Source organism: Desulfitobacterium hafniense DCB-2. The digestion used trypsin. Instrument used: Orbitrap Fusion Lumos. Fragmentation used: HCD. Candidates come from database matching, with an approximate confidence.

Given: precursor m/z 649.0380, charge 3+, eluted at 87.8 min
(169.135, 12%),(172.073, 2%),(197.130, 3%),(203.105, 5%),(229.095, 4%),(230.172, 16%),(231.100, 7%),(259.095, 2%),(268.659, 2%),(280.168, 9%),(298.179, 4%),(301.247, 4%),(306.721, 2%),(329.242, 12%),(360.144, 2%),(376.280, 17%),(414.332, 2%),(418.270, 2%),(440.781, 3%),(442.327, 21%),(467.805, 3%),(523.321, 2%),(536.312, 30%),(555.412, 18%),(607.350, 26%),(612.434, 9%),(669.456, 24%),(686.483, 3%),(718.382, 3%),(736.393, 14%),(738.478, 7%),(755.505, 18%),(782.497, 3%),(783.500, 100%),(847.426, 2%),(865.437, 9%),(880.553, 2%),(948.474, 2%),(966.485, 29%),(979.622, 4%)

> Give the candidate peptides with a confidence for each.
[TMT6plex]-VIIGGNPVTEEAC[Carbamidomethyl]K[TMT6plex]
Chance of being right: 0.99

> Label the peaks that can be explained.
783.500	b6
536.312	y2
966.485	y6
607.350	y3
669.456	b5
442.327	b2
555.412	b3
755.505	a6
376.280	y1
230.172	intact tag
736.393	y4
169.135	int(PV-28)
329.242	b1
612.434	b4
865.437	y5
280.168	int(PVT-18)
231.100	int(TE)
203.105	int(TE-28)
298.179	int(PVT)
229.095	int(GGN)
301.247	a1
979.622	b8
197.130	int(PV)
718.382	y4-18
360.144	int(TEE)
847.426	y5-18
880.553	b7
948.474	y6-18
268.659	y2^2
172.073	int(GN)
414.332	a2
259.095	int(EE)

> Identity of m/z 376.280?
Peak m/z 376.280 -> y1: the last residue (K), charge 1+.

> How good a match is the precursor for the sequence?
The error is +8.5 ppm, given a calculated m/z of 649.0325.

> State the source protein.
Cobalamin B12-binding domain protein (Dhaf_3886, B8FSB4), residues 176 to 189.

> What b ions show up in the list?
b1, b2, b3, b4, b5, b6, b7 and b8.